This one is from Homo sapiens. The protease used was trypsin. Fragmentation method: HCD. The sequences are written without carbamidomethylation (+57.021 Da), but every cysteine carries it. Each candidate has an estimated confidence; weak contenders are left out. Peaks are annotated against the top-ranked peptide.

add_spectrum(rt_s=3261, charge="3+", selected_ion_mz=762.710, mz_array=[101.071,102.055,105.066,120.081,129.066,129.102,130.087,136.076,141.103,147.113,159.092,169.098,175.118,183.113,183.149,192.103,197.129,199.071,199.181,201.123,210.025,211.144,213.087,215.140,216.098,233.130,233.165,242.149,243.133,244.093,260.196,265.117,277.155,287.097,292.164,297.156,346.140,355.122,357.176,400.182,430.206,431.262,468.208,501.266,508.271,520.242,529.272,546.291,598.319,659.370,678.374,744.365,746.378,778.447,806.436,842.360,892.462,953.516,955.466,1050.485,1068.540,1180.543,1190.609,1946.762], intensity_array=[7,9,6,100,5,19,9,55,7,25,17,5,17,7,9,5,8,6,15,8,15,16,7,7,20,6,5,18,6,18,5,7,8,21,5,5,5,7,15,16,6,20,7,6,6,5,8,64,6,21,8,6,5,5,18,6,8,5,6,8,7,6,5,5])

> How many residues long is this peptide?
19 residues.

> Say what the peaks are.
147.113 y1 | 260.196 y2 | 431.262 y4 | 546.291 y5 | 659.370 y6 | 806.436 y7 | 953.516 y8 | 1068.540 y9 | 242.149 b2 | 598.319 b5 | 129.102 y1-H2O | 130.087 y1-NH3 | 1180.543 y10-NH3 | 892.462 y15-H2O++ | 468.208 b4-NH3 | 744.365 b6-NH3 | 183.113 int. LS-H2O | 201.123 int. LS | 215.140 int. EL-CO | 216.098 int. SQ | 243.133 int. EL | 244.093 int. NE | 277.155 int. LY | 287.097 int. N[Deamidated]GN | 357.176 int. NEL | 400.182 int. IN[Deamidated]GN | 520.242 int. NELY | 101.071 imm(Q) | 102.055 imm(E) | 120.081 imm(F) | 136.076 imm(Y)

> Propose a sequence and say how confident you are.
  IQNELYLSQEDFFIN[Deamidated]GNIK: 90%

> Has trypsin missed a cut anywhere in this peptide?
None were missed.

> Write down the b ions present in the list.
b2 and b5.

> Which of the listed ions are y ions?
y1, y2, y4, y5, y6, y7, y8 and y9.